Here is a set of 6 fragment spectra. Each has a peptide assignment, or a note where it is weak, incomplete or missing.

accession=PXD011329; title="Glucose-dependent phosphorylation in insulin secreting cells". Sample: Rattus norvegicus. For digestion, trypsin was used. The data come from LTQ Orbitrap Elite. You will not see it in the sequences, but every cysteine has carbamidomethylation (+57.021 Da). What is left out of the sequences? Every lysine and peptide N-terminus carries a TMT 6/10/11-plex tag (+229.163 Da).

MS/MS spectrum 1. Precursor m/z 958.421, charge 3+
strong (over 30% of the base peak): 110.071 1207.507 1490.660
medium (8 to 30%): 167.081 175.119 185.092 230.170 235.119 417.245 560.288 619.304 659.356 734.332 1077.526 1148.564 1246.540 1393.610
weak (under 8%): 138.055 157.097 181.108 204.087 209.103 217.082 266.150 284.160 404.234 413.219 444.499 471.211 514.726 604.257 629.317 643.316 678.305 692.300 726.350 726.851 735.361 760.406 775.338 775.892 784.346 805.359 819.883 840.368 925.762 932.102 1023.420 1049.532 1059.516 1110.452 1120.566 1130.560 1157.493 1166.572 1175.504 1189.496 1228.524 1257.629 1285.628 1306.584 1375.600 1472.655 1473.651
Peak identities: 175.119 y1 +R | 417.245 y3 +LE | 619.304 y5 +SD | 734.332 y6 +D | 1023.420 y9 +SSD | 1110.452 y10 +S | 1207.507 y11 +P | 604.257 y11^2 | 1306.584 y12 +V | 1393.610 y13 +S | 1490.660 y14 +P | 404.234 b2 +SS | 1175.504 b9 | 1246.540 b10 +A | 692.300 b11^2 +H | 784.346 b13^2 +PS | 1189.496 y11-H2O | 1375.600 y13-H2O | 1472.655 y14-H2O | 805.359 y15-H2O^2 | 560.288 b4-H3PO4 | 659.356 b5-H3PO4 | 760.406 b6-H3PO4 | 840.368 b6-H2O | 1077.526 b9-H3PO4 | 1157.493 b9-H2O | 1148.564 b10-H3PO4 | 1228.524 b10-H2O | 1285.628 b11-H3PO4 | 643.316 b11-H3PO4^2 | 735.361 b13-H3PO4^2 | 775.338 b13-H2O^2 | 925.762 prec-H3PO4^3 | 157.097 internal-PS-CO | 167.081 internal-PS-H2O | 181.108 internal-AH-CO | 185.092 internal-PS | 209.103 internal-AH | 217.082 internal-SE | 235.119 internal-HP | 266.150 internal-PSV-H2O | 284.160 internal-PSV | 110.071 immonium H | 230.170 whole tag | 1473.651 y14-H2O+i
Rank 1: SSSS(+79.97)VTTSEAHPSVPSSSDDSDLER
Conf.: low, 55%
Other contenders: SSS(+79.97)SVTTSEAHPSVPSSSDDSDLER [very low, 35%]; S(+79.97)SSSVTTSEAHPSVPSSSDDSDLER [very low, 5%]
The peaks do not settle the modification site.

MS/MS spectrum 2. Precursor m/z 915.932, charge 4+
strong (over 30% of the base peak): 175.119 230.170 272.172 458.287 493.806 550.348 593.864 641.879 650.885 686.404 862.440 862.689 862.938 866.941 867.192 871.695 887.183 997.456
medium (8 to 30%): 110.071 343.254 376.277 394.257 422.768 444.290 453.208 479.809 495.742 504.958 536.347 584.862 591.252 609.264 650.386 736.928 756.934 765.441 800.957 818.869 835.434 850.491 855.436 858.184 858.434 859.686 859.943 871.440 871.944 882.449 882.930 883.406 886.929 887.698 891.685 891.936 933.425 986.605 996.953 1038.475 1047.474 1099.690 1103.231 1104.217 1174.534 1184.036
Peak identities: 175.119 y1 +R | 453.208 y3 +YD | 394.257 b3^2 +KAE | 422.768 b4^2 +G | 458.287 b5^2 +A | 986.605 b6 +A | 493.806 b6^2 | 1099.690 b7 +L | 550.348 b7^2 | 593.864 b8^2 +S | 650.885 b9^2 +N | 686.404 b10^2 +A | 736.928 b11^2 +T | 765.441 b12^2 +G | 800.957 b13^2 +A | 850.491 b14^2 +V | 609.264 y5-H3PO4 | 584.862 b8-H2O^2 | 641.879 b9-H2O^2 | 230.170 whole tag
Rank 1: KAEGAALSNATGAVES(+79.97)TSQAGDRGSVSS(+79.97)YDR
Conf.: very low, 20%
Other contenders: KAEGAALSNATGAVESTS(+79.97)QAGDRGSVSS(+79.97)YDR [very low, 20%]; KAEGAALSNATGAVESTSQAGDRGS(+79.97)VSS(+79.97)YDR [very low, 15%]; KAEGAALSNATGAVES(+79.97)TSQAGDRGSVS(+79.97)SYDR [very low, 10%]
The peaks do not settle the modification site.

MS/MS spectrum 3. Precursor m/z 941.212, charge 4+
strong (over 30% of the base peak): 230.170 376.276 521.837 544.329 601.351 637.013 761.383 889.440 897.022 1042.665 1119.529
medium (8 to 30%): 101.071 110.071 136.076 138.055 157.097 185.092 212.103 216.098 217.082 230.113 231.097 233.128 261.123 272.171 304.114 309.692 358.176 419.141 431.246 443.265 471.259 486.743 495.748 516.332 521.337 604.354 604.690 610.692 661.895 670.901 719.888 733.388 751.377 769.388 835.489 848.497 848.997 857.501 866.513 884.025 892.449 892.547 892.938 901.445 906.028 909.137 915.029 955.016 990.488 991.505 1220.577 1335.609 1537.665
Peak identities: 376.276 y1 +K | 1042.665 y5 | 521.837 y5^2 | 719.888 y9^2 | 955.016 y13^2 | 637.013 y13^3 | 431.246 b3 +GGS | 544.329 b4 +L | 601.351 b5 +G | 761.383 b6 +C | 889.440 b7 +Q | 990.488 b8 +T | 1119.529 b9 +E | 1220.577 b10 +T | 1335.609 b11 +D | 1537.665 b13 +SD | 670.901 y9-H3PO4^2 | 857.501 y12-H3PO4^2 | 906.028 y13-H3PO4^2 | 516.332 a4 | 733.388 a6 | 157.097 internal-SP-CO | 185.092 internal-SP | 212.103 internal-QT-H2O | 216.098 internal-QS | 217.082 internal-TD | 230.113 internal-QT | 231.097 internal-TE | 233.128 internal-PY-CO | 261.123 internal-PY | 304.114 internal-TDS | 358.176 internal-PPY | 419.141 internal-TDSD | 471.259 internal-PPYL | 101.071 immonium Q | 136.076 immonium Y | 230.170 whole tag
Rank 1: GGSLGCQTETDSDTQSPPYLGATS(+79.97)PPKDK
Conf.: moderate, 80%
Other contenders: GGSLGCQTETDSDTQSPPYLGAT(+79.97)SPPKDK [very low, 15%]
The peaks do not settle the modification site.

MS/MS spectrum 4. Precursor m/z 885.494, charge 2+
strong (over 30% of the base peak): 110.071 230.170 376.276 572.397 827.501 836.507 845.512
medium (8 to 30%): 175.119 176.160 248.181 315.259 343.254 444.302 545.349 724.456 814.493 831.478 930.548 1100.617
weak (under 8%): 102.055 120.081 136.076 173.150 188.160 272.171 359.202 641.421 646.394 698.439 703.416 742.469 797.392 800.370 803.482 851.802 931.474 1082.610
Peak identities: 376.276 y1 +K | 572.397 y3 +PV | 343.254 b1 +L | 444.302 b2 +T | 545.349 b3 +T | 646.394 b4 +T | 703.416 b5 +G | 831.478 b6 +Q | 930.548 b7 +V | 641.421 y4-H3PO4 | 742.469 y5-H3PO4 | 1100.617 b9-H3PO4 | 315.259 a1 | 803.482 a6 | 836.507 prec-H3PO4^2 | 230.170 whole tag
Rank 1: LTTTGQVTS(+79.97)PVK
Conf.: very high, 98%

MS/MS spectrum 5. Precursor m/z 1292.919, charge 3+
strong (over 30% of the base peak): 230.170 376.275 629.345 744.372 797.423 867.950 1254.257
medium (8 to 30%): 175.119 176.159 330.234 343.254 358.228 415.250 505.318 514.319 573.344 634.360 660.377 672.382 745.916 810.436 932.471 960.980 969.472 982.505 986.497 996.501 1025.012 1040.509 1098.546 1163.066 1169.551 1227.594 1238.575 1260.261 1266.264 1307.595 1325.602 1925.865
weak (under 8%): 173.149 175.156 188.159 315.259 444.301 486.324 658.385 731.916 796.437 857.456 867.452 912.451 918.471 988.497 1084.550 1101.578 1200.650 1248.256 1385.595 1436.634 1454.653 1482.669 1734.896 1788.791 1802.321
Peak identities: 376.275 y1 +K | 505.318 y2 +E | 634.360 y3 +E | 797.423 y4 +Y | 912.451 y5 +D | 969.472 y6 +G | 1040.509 y7 +A | 1169.551 y8 +E | 358.228 b1 +Q | 415.250 b2 +G | 514.319 b3 +V | 629.345 b4 +D | 744.372 b5 +D | 857.456 b6 +I | 986.497 b7 +E | 672.382 b8^2 +K | 745.916 b9^2 +F | 810.436 b10^2 +E | 1734.896 b11 +D | 867.950 b11^2 | 932.471 b12^2 +E | 960.980 b13^2 +G | 996.501 b14^2 +A | 1025.012 b15^2 +G | 1098.546 b16^2 +F | 1163.066 b17^2 +E | 1227.594 b18^2 +E | 1454.653 b22^2 | 1238.575 y9-H3PO4 | 1325.602 y10-H3PO4 | 330.234 a1 | 486.324 a3 | 1260.261 prec-H3PO4^3 | 230.170 whole tag
Rank 1: QGVDDIEKFEDEGAGFEESS(+79.97)EAGDYEEK
Conf.: high, 85%
Other contenders: QGVDDIEKFEDEGAGFEES(+79.97)SEAGDYEEK [very low, 15%]
The peaks do not settle the modification site.

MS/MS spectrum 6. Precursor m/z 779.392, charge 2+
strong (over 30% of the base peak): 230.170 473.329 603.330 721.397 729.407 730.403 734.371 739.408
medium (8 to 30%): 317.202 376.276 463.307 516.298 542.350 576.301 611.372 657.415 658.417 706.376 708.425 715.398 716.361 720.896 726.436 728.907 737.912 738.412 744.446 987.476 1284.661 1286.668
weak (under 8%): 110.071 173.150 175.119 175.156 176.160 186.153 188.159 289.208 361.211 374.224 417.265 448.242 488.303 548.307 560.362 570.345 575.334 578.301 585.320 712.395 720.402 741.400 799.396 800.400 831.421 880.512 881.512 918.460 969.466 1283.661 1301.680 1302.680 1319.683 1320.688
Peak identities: 376.276 y1 +K | 473.329 y2 +P | 317.202 b1 +S | 374.224 b2 +G | 516.298 b4 +AA | 603.330 b5 +S | 734.371 b6 +M | 831.421 b7 +P | 918.460 b8 +S | 542.350 y3-H3PO4 | 726.436 y5-H3PO4 | 585.320 b5-H2O | 716.361 b6-H2O | 987.476 b9-H3PO4 | 289.208 a1 | 417.265 a3 | 488.303 a4 | 575.334 a5 | 706.376 a6 | 730.403 prec-H3PO4^2 | 230.170 whole tag
Rank 1: SGAASMPSS(+79.97)PK
Conf.: high, 85%
Other contenders: SGAASMPS(+79.97)SPK [very low, 10%]
The peaks do not settle the modification site.